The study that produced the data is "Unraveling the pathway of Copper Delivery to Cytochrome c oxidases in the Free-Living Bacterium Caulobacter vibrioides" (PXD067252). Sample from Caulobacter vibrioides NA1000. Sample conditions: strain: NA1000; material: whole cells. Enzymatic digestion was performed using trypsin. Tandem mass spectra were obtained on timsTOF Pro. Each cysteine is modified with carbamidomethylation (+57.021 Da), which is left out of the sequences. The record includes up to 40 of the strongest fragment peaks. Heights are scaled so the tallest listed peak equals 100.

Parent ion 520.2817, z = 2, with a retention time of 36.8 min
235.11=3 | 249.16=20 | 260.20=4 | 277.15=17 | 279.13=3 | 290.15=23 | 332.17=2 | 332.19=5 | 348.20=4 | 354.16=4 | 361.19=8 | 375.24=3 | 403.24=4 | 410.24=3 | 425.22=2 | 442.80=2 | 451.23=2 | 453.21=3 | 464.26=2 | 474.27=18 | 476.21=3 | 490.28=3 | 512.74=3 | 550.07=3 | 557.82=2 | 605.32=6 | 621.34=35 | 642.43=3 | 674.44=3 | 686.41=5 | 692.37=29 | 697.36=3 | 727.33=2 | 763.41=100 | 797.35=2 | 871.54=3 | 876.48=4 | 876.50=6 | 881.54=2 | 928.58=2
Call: YIAAFLADR
Reliability: 0.99
Elemental formula: C49H74N12O13
Calculated mass: 1038.5498 Da
Matched intensity: 74%
Bond coverage: 7 of 8
Species: Caulobacter vibrioides
Neutral mass: 1038.549 Da
Peak annotations: 249.16 -> a2, 277.15 -> b2, 290.15 -> y2, 348.20 -> b3, 361.19 -> y3, 474.27 -> y4, 621.34 -> y5, 692.37 -> y6, 763.41 -> y7, 876.50 -> y8